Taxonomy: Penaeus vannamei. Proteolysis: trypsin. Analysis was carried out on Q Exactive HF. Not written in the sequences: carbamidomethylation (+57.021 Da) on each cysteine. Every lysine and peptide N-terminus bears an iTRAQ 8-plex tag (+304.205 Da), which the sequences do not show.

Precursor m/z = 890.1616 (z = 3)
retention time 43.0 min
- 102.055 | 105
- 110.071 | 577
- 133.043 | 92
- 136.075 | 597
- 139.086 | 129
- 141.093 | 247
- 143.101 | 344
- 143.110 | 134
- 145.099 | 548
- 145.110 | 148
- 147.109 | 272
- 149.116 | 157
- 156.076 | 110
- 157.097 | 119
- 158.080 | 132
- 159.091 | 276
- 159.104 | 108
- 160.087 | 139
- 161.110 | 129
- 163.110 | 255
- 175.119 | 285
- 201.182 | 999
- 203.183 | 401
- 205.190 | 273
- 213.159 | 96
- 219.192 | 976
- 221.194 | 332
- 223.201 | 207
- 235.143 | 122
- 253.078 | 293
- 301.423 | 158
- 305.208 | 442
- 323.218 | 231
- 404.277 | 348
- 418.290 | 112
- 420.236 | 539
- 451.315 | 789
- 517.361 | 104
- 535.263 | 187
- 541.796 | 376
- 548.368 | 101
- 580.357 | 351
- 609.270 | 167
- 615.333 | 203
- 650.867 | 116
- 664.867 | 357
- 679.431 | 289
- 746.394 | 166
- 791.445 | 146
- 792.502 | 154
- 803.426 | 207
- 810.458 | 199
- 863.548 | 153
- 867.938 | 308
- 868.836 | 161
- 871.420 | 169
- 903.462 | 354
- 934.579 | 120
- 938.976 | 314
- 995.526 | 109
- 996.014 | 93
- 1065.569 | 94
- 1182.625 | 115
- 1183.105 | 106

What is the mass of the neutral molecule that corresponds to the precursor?
Result 2667.463 Da; calc: (m/z − 1.00728) × 3.

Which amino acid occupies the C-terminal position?
Lysine [K].

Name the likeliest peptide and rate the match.
N(deam)DKDFVYNEAALVEK
Estimated confidence: almost certain
Other candidates: none

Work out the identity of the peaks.
451.315 -> y1+; 136.075 -> Imm-Y; 420.236 -> b1+; 305.208 -> whole tag; 541.796 -> b4++; 664.867 -> b6++; 903.462 -> b10++; 580.357 -> y2+; 938.976 -> b11++; 867.938 -> b9++; 679.431 -> y3+; 803.426 -> b8++; 615.333 -> b5++; 535.263 -> b2+; 746.394 -> b7++; 792.502 -> y4+; 863.548 -> y5+; 934.579 -> y6+; 995.526 -> b12++; 102.055 -> Imm-E; 1065.569 -> b4-NH3+

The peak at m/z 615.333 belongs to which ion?
m/z 615.333 is assigned as b5++, that is, the first 5 residues (NDKDF), charge 2+.

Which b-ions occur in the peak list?
b1, b2, b4, b5, b6, b7, b8, b9, b10, b11 and b12.